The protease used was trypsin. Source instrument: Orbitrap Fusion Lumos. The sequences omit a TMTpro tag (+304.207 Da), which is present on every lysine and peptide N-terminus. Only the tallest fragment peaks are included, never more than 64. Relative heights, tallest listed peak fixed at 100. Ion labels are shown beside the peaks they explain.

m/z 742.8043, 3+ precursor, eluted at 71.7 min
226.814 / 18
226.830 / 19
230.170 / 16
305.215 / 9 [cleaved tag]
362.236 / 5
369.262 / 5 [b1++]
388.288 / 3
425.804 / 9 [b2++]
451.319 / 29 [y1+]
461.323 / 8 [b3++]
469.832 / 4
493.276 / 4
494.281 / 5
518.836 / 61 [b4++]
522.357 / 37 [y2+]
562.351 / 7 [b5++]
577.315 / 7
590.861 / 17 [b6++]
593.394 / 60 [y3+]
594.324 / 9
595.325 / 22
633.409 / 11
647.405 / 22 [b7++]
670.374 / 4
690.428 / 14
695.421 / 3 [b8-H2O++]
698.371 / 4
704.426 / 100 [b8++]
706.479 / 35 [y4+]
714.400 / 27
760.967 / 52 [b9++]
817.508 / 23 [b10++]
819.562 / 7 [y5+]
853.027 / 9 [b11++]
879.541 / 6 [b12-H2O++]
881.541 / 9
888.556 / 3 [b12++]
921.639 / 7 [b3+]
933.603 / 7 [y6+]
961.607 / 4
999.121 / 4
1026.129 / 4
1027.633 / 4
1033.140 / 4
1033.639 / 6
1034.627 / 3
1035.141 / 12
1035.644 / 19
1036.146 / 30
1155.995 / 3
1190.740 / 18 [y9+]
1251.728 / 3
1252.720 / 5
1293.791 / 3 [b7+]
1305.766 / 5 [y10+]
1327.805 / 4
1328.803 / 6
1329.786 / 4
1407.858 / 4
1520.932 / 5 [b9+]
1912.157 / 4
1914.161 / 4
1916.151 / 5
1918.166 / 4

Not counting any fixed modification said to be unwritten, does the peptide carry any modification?
No reportable modification.

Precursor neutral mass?
Neutral mass: 2225.391 Da; formula: (m/z − 1.00728) × 3.

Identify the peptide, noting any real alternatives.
{"KLADSGLNIIAAK": 0.99}